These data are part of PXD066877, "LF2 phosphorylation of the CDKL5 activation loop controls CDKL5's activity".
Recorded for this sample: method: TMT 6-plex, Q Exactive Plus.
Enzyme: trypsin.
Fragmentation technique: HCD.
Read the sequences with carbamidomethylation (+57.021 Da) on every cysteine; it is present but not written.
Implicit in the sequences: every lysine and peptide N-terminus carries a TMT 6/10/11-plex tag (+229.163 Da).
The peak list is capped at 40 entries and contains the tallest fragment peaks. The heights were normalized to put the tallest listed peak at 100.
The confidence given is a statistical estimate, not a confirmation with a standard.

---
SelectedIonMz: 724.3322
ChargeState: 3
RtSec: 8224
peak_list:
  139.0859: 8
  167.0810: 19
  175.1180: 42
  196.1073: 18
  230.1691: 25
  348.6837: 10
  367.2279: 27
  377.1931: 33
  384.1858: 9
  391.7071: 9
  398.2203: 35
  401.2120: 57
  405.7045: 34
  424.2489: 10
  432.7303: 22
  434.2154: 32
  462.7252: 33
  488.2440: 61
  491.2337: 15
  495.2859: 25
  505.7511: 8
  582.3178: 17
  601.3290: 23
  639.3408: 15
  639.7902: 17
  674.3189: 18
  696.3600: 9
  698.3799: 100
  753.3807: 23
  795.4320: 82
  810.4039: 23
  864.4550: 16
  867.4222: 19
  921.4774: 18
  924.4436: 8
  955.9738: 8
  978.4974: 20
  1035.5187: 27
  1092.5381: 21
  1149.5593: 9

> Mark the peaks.
ion	m/z
y1	175.1180
y3	401.2120
y4	488.2440
y5	601.3290
y6	698.3799
y7	795.4320
y7^2	398.2203
b1	367.2279
b2	424.2489
b3	495.2859
b4	582.3178
b5	639.3408
b6	696.3600
b6^2	348.6837
b7	753.3807
b7^2	377.1931
b8	810.4039
b8^2	405.7045
b9	867.4222
b9^2	434.2154
b10	924.4436
b10^2	462.7252
b11^2	491.2337
y3-NH3	384.1858
y8-H3PO4	864.4550
y8-H3PO4^2	432.7303
y9-H3PO4	921.4774
y10-H3PO4	978.4974
y11-H3PO4	1035.5187
y12-H3PO4	1092.5381
y13-H3PO4	1149.5593
b16-H3PO4^2	639.7902
whole tag	230.1691

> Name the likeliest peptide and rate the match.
{"HGASGGGGGGGGGGGS[+79.9663]PPLSPER": "almost certain, 99%"}